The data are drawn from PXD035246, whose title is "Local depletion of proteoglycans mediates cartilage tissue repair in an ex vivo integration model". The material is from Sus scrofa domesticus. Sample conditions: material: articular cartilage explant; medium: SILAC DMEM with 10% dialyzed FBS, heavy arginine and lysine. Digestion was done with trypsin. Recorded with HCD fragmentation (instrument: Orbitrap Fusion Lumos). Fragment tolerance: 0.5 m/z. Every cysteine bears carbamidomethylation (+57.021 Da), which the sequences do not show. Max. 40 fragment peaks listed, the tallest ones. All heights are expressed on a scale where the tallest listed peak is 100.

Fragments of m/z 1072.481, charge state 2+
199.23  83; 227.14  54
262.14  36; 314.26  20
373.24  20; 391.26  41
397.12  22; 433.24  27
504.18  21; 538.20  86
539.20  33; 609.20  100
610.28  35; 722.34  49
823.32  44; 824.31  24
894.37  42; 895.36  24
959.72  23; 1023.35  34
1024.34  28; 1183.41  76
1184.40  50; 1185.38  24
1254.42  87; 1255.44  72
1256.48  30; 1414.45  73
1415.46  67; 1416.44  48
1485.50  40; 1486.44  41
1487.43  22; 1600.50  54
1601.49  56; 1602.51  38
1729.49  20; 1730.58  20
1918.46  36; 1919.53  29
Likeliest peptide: LISTEDACACEATLAFQ(deam)DK
How sure: 99%
Elemental formula: C89H142N22O35S2; Explained intensity: 83%; Cleavages seen: 16 of 18; Order not shown by the fragments: D18-K19
What each peak is:
| m/z | ion |
|---|---|
| 262.14 | y2 |
| 391.26 | y3 |
| 538.20 | y4 |
| 609.20 | y5 |
| 722.34 | y6 |
| 823.32 | y7 |
| 894.37 | y8 |
| 1023.35 | y9 |
| 1183.41 | y10 |
| 1254.42 | y11 |
| 1414.45 | y12 |
| 1485.50 | y13 |
| 1600.50 | y14 |
| 1729.49 | y15 |
| 959.72 | y17++ |
| 227.14 | b2 |
| 314.26 | b3 |
| 373.24 | y3-H2O |
| 397.12 | b4-H2O |
| 199.23 | a2 |
| 539.20 | y4 13C |
| 610.28 | y5 13C |
| 824.31 | y7 13C |
| 895.36 | y8 13C |
| 1184.40 | y10 13C |
| 1255.44 | y11 13C |
| 1415.46 | y12 13C |
| 1486.44 | y13 13C |
| 1601.49 | y14 13C |
| 1730.58 | y15 13C |